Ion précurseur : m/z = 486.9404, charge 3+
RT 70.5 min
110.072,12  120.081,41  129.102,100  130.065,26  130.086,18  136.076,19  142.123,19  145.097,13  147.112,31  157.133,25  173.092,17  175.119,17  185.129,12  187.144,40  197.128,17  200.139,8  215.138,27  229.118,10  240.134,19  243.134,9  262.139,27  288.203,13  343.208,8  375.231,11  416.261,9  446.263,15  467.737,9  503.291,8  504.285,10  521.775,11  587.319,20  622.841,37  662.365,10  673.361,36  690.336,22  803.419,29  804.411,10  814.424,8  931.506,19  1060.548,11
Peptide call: ITALEKLEDALDK
Chance of being right: 99%
Chemical formula: C64H111N15O23 | Error: +1.1 ppm | Share of listed intensity explained: 68% | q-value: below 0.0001 | Protein match: Filamin A-interacting protein 1-like (Filip1l, Q6P6L0) | Species: Mus musculus | Observed mass: 1457.799 Da
Peak assignments: 129.102 (y1-H2O) | 130.086 (y1-NH3) | 145.097 (int(TA-CO)) | 147.112 (y1) | 157.133 (int(AL-CO)) | 173.092 (int(TA)) | 185.129 (int(AL)) | 187.144 (a2) | 197.128 (b2-H2O) | 215.138 (b2) | 229.118 (int(LD)) | 243.134 (int(LE)) | 262.139 (y2) | 446.263 (y4) | 521.775 (y9-H2O²⁺) | 587.319 (y10²⁺) | 622.841 (y11²⁺) | 673.361 (y12²⁺) | 690.336 (y6) | 803.419 (y7) | 931.506 (y8) | 1060.548 (y9)

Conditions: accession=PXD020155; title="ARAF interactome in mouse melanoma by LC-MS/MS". The sample material stems from Mus musculus. Sample details: strain: NRAS-mutated mouse melanoma cells; material: cultured melanoma cells; medium: HAM F-12 with 10% fetal bovine serum; extract: anti-ARAF immunoprecipitation, on-bead tryptic digest. Proteolysis was carried out with trypsin. The instrument was Q Exactive HF-X, and the fragmentation method was HCD.